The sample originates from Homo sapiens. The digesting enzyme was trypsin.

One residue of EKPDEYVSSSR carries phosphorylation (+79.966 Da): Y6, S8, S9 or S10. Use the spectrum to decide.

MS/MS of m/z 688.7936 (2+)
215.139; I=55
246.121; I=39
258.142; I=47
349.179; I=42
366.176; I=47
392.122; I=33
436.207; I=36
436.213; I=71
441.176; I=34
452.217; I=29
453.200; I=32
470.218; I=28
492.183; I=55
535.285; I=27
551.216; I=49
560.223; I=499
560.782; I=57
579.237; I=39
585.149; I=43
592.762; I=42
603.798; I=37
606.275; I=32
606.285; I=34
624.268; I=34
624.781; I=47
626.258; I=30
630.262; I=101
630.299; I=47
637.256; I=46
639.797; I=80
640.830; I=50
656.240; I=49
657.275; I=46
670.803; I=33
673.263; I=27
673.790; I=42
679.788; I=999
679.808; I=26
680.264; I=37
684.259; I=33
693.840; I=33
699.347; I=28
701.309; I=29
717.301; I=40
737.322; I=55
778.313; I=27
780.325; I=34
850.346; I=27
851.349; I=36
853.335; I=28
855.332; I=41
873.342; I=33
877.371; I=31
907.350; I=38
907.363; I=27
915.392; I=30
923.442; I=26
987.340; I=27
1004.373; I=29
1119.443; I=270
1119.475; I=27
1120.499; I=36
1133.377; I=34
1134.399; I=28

Ion evidence (y4 at 436.213 and y5 at 535.285) fits Y6, not S8. ion(s): y3 at 349.179, y4 at 436.213 and y5 at 535.285 | fits: Y6 | does not fit: S9. Fits Y6, not S10: y3 at 349.179, y4 at 436.213 and y5 at 535.285. EKPDEY[Phospho]VSSSR, modified at Y6.

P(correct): 99%
Matched peaks: 679.788: prec-H2O++, 560.223: y9++, 1119.443: y9, 639.797: prec-H3PO4++, 436.213: y4, 551.216: y9-H2O++, 258.142: b2, 349.179: y3, 907.350: y7, 680.264: prec-NH3++, 624.268: y10++, 453.200: b4-NH3, 1004.373: y8-H2O, 452.217: b4-H2O, 470.218: b4, 778.313: y6, 535.285: y5